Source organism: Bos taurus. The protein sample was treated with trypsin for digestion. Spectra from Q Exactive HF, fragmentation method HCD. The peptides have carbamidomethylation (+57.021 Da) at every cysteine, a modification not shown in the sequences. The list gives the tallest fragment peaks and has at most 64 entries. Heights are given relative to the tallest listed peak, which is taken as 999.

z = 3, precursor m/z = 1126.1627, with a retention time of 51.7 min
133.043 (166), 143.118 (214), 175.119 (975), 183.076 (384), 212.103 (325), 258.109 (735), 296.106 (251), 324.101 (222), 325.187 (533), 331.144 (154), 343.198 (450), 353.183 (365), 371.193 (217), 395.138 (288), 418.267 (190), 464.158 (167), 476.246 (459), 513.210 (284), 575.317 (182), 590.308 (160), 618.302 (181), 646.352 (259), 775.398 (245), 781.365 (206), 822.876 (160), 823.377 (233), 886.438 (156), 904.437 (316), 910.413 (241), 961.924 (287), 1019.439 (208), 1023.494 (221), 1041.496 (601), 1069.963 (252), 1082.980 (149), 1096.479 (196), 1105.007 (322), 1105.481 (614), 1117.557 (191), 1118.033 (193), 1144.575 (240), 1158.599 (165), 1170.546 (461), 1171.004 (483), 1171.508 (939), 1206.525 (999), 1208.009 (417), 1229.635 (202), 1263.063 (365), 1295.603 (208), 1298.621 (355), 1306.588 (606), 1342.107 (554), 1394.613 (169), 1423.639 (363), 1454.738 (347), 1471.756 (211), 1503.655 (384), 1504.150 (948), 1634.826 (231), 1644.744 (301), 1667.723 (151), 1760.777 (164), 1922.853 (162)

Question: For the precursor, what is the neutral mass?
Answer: 3375.466 Da. Working: subtract the proton mass 1.00728 from the m/z, then multiply by 3.

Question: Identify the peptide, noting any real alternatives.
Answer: EAGICYASIAMATDYDCWKEHEEAVSVDR
Reliability: confident

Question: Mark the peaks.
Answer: C(cam) immonium (133.043), y1+ (175.119), b2-H2O+ (183.076), b3+ (258.109), int. CY-CO (296.106), int. CY (324.101), int. GIC (331.144), a4+ (343.198), b4-H2O+ (353.183), b4+ (371.193), int. CYA (395.138), y4+ (476.246), b5-H2O+ (513.210), y5+ (575.317), y6+ (646.352), y7+ (775.398), y13++ (822.876), y13++ M+1 (823.377), y8-H2O+ (886.438), y8+ (904.437), y15++ (961.924), y16++ (1019.439), y9-H2O+ (1023.494), y9+ (1041.496), y17++ (1069.963), y18-H2O++ (1096.479), y18++ (1105.481), y10+ (1170.546), y19++ (1171.004), y19++ M+1 (1171.508), y20++ (1206.525), y21++ (1263.063), y11+ (1298.621), y22++ (1306.588), y23++ (1342.107), y24++ (1423.639), y25++ (1503.655), y25++ M+1 (1504.150), y13+ (1644.744), y15+ (1922.853)